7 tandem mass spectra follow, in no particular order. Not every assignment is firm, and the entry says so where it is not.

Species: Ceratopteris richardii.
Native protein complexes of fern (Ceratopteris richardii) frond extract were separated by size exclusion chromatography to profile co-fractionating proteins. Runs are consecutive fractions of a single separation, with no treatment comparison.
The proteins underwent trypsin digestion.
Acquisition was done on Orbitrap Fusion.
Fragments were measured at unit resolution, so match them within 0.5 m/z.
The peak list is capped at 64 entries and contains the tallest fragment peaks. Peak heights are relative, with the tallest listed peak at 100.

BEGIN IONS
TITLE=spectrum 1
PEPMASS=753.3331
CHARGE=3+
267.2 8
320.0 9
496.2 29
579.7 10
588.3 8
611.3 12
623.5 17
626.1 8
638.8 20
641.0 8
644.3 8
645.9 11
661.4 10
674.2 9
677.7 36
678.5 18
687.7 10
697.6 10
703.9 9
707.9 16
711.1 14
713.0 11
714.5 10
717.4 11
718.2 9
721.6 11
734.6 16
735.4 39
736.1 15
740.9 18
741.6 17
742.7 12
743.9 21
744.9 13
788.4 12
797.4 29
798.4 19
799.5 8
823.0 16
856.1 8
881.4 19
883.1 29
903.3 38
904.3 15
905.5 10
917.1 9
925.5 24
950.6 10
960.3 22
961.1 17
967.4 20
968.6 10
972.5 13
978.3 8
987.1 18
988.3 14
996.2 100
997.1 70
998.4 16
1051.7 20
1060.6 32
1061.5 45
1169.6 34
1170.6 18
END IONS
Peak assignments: y18^2 996.2; y13^2 735.4; b8 903.3; y12^2 677.7; y10 1169.6; y19^2 1060.6; y4 or b5 496.2; y6 797.4; b9 or y17^2 960.3; y8 967.4; y15^2 or b16^2 881.4; y6 isotope 798.4; y10 isotope 1170.6; b18^2 998.4; b8 isotope 904.3; y5 611.3; b7 788.4; b12^2 645.9; y8 isotope 968.6; b17^2 917.1; b13^2 674.2; b2 267.2
Proposed peptide: HEAASYEDGKSDGLWDAYSR at M+1, 99%
Explained intensity: 45%
Cleavages seen: 11 of 19
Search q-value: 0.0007
Protein: Uncharacterized protein (KP509_12G089500, A0A8T2TUB1)
Species: Ceratopteris richardii

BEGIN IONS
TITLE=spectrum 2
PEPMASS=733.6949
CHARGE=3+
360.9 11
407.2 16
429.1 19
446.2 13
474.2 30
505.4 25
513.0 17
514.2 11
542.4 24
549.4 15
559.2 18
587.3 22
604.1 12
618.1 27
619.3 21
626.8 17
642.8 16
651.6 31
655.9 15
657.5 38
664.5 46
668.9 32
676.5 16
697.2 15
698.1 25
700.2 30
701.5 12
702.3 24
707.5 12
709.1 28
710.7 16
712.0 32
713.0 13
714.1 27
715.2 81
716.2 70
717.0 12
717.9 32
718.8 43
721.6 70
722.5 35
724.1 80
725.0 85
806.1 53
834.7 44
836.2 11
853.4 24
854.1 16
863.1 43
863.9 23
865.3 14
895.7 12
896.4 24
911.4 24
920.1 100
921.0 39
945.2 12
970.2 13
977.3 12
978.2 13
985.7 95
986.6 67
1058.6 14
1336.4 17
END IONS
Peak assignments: y17^2 920.1; y18^2 985.7; y14^2 806.1; y11^2 664.5; y15^2 834.7; y16^2 863.1; y18^3 657.5; y12^2 700.2; b4 474.2; y5 618.1; y4 or y13^3 505.4; b9-18 853.4; a4 446.2; b5-17 514.2
Proposed peptide: EVMNGGPDAPKEEILLDENK at M+1, 90%
Explained intensity: 30%
Cleavages seen: 8 of 19
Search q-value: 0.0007
Protein: Prolyl endopeptidase (KP509_28G031500, A0A8T2RCL4)
Species: Ceratopteris richardii

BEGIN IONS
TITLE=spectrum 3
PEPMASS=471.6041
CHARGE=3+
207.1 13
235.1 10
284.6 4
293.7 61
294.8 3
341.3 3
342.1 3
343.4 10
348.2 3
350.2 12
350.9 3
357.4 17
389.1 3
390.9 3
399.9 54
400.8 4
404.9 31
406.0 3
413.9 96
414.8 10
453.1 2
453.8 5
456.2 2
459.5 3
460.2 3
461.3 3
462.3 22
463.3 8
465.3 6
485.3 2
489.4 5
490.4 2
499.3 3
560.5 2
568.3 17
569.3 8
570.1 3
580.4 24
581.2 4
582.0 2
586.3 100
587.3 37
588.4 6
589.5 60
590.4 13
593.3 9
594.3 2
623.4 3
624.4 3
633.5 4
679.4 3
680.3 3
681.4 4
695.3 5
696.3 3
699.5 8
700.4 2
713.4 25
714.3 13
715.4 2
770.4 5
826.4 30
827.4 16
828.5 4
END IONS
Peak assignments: y5 586.3; b7^2 413.9; y5^2 293.7; y10^2 589.5; y7^2 399.9; y5 isotope 587.3; b7-18^2 404.9; b7 826.4; b6 713.4; y10-18^2 580.4; b8^2 462.3; y5-18 568.3; b6^2 357.4; b7 isotope 827.4; b6 isotope 714.3; a2 207.1; y6^2 350.2; b2 235.1; y6 699.5; y4 489.4; b6-18 695.3; b6-18 isotope 696.3; y6 isotope 700.4; y4 isotope 490.4; b4 485.3
Proposed peptide: SFLHEVLPTIQK at M+1, 99%
Explained intensity: 80%
Cleavages seen: 6 of 11
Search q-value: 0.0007
Protein: Lipoxygenase (KP509_04G079300, A0A8T2UUN2)
Species: Ceratopteris richardii

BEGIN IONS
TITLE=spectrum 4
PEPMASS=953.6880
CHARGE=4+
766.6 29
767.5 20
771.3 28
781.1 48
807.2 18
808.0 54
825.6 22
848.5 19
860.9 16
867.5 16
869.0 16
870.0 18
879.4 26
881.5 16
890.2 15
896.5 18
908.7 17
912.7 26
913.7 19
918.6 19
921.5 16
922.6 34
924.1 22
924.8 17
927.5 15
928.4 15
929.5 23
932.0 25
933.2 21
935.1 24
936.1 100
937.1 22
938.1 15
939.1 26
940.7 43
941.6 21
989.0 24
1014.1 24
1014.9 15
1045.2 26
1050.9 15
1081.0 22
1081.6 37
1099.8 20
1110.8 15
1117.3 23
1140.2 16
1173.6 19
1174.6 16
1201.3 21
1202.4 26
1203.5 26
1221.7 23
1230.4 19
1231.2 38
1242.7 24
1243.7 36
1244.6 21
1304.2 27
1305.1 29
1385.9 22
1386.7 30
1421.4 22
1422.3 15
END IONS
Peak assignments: b7 771.3; y23^2 1304.2; b11 1203.5; y24^2 1385.9; y19^2 1081.0; y25^2 1421.4; y21^2 1173.6
Proposed peptide: HAYNNGNPTAYFNNAGQAWNHDFFWESLKPGGGK at M+2, 50%

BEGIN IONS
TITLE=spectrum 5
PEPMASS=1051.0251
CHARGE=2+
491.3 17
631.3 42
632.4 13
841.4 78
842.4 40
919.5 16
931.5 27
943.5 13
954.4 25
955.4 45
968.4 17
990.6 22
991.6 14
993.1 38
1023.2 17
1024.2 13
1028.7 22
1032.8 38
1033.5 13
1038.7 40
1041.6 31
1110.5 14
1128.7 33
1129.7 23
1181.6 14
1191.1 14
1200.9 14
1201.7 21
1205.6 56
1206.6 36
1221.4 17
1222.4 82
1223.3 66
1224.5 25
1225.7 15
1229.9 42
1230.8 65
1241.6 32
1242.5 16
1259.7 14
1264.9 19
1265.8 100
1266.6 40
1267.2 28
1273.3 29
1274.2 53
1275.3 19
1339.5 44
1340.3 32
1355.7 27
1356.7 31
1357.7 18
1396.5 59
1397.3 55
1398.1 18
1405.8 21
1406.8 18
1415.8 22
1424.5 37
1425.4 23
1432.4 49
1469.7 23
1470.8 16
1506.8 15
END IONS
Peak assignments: y7 841.4; y5 631.3; y7 isotope 842.4; y10 1128.7; b12 1356.7; y8 or b8-18 954.4; b13 1469.7; y10 isotope 1129.7; b12 isotope 1357.7; b13 isotope 1470.8; b11 1259.7; y5 isotope 632.4
Proposed peptide: VEELWESVSSLPLPEEEK at M+1, 90%
Explained intensity: 18%
Cleavages seen: 4 of 17
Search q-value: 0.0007
Protein: CBS domain-containing protein (KP509_25G070800, A0A8T2RRG6)
Species: Ceratopteris richardii

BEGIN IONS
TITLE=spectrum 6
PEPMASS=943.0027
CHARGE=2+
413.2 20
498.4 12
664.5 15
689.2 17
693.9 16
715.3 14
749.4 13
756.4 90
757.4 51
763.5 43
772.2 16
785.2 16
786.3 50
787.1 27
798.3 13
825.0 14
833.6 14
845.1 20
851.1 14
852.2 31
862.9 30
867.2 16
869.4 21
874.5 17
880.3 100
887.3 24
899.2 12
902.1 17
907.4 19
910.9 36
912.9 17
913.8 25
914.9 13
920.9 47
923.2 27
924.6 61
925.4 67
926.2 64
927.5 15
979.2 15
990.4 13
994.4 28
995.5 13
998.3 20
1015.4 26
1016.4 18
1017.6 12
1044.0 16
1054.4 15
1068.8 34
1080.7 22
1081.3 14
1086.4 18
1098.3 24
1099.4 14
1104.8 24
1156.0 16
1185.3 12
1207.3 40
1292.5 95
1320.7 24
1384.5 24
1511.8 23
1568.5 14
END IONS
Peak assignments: y7 786.3; y7 isotope 787.1; y10 1015.4; y18^2 913.8; y8 887.3; b12 1098.3; y14 1384.5; b9 869.4; y11 1086.4; y10 isotope 1016.4; y6 689.2; b12 isotope 1099.4; b12-17 1081.3; y15^2 749.4; b8 798.3
Proposed peptide: GSEILANLAAGTPWASVAR at M+1, 75%

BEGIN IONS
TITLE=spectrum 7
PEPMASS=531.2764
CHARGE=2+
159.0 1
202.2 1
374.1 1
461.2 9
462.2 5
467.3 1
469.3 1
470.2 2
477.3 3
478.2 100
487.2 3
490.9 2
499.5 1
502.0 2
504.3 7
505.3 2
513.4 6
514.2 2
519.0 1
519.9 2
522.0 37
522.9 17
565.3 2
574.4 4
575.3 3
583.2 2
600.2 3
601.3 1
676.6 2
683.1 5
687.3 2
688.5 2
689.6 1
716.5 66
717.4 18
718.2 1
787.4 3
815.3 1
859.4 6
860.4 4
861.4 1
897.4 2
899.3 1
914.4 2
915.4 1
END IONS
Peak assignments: y8-18^2 478.2; precursor-18^2 522.0; y3 461.2; y7 859.4; y7 isotope 860.4; y4 574.4; b6 600.2; b5 487.2; b6-17 583.2; b5-17 470.2; b6 isotope 601.3
Proposed peptide: SNGDLIWQK at M+1, 99%
Explained intensity: 50%
Cleavages seen: 3 of 8
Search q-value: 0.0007
Protein: Pyrrolo-quinoline quinone repeat domain-containing protein (KP509_09G015500, A0A8T2U5L0)
Species: Ceratopteris richardii